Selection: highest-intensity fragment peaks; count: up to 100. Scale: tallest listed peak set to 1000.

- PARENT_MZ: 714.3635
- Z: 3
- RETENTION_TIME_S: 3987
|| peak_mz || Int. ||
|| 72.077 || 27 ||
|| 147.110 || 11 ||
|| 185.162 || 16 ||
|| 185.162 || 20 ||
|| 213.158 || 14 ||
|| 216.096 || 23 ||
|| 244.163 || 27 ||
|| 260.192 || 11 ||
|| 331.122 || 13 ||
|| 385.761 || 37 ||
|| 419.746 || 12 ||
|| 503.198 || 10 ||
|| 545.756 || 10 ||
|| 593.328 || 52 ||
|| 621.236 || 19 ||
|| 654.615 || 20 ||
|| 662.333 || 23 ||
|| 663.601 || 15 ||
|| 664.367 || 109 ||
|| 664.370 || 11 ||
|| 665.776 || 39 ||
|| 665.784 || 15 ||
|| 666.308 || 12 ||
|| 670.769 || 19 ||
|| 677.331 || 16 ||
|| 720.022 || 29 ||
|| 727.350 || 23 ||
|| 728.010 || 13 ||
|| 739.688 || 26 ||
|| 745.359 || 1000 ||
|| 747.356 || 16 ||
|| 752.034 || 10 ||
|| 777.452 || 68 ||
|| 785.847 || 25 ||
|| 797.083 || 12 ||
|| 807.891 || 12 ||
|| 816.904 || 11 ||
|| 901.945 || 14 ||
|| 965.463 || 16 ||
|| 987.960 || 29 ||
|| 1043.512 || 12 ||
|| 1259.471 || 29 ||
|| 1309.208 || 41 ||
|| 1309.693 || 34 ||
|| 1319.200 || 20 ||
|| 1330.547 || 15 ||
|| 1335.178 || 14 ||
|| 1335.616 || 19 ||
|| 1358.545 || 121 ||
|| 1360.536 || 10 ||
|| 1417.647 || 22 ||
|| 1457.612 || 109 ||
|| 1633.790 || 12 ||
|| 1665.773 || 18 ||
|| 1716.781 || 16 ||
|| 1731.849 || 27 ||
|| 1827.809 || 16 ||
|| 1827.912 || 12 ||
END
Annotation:
  260.192 y2+ +IK
  1417.647 y13+
  1716.781 y16+ +GEI
  213.158 b2+ +IV
  1335.616 b13+
  185.162 a2+
Putative peptide: IVLVGEIGGSNEELAAQYIK and a calcium ion in place of two protons (+37.947 Da), position not fixed by the fragments, 40% / something else, 60%
Observed mass: 2140.069 Da

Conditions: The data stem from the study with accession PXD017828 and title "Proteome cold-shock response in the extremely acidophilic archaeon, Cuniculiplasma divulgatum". Sampled organism(s): Cuniculiplasma divulgatum. Cells bead-beaten in ammonium bicarbonate with protease inhibitors; RapiGest denaturation, DTT/iodoacetamide, overnight trypsin digestion; glycophosphorylase B standard spiked; nanoACQUITY UPLC with SYNAPT G2-Si label-free quantification. Conditions of this sample: strain: S5 (JCM 30642T); material: cells; medium: modified DSMZ medium 88. Proteolysis: trypsin.